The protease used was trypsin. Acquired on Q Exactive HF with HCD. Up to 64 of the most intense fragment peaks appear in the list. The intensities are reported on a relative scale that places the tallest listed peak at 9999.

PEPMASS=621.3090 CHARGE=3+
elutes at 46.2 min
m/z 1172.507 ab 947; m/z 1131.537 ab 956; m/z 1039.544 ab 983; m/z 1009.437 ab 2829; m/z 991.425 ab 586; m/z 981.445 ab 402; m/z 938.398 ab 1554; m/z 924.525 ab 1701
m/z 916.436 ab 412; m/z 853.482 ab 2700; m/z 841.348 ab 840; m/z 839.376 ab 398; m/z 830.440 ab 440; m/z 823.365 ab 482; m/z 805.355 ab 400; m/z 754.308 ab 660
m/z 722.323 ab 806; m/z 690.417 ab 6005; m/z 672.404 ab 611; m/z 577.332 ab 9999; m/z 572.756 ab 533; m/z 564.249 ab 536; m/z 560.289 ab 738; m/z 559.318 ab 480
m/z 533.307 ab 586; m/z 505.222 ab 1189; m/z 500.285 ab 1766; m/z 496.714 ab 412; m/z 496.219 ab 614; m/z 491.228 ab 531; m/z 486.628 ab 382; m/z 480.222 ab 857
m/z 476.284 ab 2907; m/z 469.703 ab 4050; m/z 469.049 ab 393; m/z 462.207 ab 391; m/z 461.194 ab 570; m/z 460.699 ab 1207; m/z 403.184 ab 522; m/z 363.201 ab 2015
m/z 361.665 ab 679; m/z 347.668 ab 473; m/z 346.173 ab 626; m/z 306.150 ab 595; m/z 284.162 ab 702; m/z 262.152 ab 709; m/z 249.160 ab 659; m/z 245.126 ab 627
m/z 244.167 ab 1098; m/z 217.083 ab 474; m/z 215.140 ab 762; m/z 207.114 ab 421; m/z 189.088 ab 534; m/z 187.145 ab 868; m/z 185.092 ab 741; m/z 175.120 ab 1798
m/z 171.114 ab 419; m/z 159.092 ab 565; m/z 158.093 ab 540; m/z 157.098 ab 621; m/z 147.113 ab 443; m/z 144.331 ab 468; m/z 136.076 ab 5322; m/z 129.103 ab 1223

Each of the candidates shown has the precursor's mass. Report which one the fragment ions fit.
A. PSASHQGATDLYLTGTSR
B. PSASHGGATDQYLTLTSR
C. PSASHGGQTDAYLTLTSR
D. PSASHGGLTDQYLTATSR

C (PSASHGGQTDAYLTLTSR).

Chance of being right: 99%
Peak annotations:
y1 +R: 175.120
y2 +S: 262.152
y3 +T: 363.201
y4 +L: 476.284
y5 +T: 577.332
y6 +L: 690.417
y7 +Y: 853.482
y8 +A: 924.525
y9 +D: 1039.544
b2 +PS: 185.092
b5 +ASH: 480.222
b8 +GGQ: 722.323
b8++: 361.665
b9 +T: 823.365
b10 +D: 938.398
b10++: 469.703
b11 +A: 1009.437
b11++: 505.222
b12 +Y: 1172.507
y1-NH3: 158.093
y2-NH3: 245.126
y3-NH3: 346.173
y5-H2O: 559.318
y6-H2O: 672.404
b5-H2O: 462.207
b9-H2O: 805.355
b9-H2O++: 403.184
b10-H2O++: 460.699
b10-NH3++: 461.194
b11-H2O: 991.425
b11-H2O++: 496.219
b11-NH3++: 496.714
a2: 157.098
a11: 981.445
int(LT-CO): 187.145
int(TS): 189.088
int(LT): 215.140
int(TD): 217.083
imm Y: 136.076